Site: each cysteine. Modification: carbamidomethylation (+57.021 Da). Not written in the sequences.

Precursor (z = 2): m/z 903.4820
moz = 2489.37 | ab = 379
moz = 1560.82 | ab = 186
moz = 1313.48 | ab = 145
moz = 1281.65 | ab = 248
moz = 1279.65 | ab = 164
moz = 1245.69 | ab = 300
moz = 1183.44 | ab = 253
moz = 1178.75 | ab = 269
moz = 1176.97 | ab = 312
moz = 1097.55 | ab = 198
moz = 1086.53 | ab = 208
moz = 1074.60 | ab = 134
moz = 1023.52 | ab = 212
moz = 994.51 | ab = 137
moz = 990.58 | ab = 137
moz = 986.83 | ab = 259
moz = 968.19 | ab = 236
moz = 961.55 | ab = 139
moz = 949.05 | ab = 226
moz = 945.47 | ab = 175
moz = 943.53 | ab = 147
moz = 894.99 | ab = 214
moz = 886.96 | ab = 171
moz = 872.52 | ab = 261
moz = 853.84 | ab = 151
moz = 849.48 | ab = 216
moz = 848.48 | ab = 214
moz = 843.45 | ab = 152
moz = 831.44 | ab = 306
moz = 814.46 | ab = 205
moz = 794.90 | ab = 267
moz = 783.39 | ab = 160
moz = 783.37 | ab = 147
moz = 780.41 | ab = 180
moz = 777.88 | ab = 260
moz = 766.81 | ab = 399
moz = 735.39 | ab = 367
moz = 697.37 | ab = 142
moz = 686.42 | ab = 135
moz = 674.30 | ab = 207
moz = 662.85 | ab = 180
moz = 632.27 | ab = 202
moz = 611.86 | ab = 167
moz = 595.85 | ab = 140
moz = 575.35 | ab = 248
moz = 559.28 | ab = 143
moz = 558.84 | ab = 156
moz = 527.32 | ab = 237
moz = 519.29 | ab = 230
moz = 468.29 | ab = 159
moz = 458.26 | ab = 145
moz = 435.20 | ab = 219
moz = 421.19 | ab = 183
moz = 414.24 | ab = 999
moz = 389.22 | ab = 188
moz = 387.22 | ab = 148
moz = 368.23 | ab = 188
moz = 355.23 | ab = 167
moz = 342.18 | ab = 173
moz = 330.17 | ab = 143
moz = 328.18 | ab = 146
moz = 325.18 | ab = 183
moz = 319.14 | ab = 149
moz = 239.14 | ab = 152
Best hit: GATAILCGTLICSILSR (90%)
Mods: only the fixed ones
Molecular formula: C76H136N22O24S2
Calculated monoisotopic mass: 1804.9539 Da
Explained intensity: 24%
Bonds covered: 6 of 16
Source protein: Huntingtin (HTT, P42858)
Species: Homo sapiens
Neutral mass: 1804.949 Da
Peak assignments: 414.24 b5, 527.32 b6, 575.35 y5, 735.39 y6, 780.41 y14-NH3++, 831.44 y7-NH3, 848.48 y7, 849.48 y7 iso1, 943.53 y8-H2O, 961.55 y8, 1279.65 y11

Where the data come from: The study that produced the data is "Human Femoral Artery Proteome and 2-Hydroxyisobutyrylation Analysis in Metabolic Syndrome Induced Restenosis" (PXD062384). Species: Homo sapiens. The study examines how metabolic syndrome relates to restenosis after stenting in peripheral arterial disease, profiling the proteome and lysine 2-hydroxyisobutyrylation (Khib) in human femoral artery tissue. Whole-proteome and Khib-modified peptide analyses were performed on restenotic vessels from patients with and without metabolic syndrome. The proteins had been digested by trypsin. Note that the instrument was timsTOF Pro. Processing: isotope clusters collapsed and converted to charge 1; other peaks left as measured.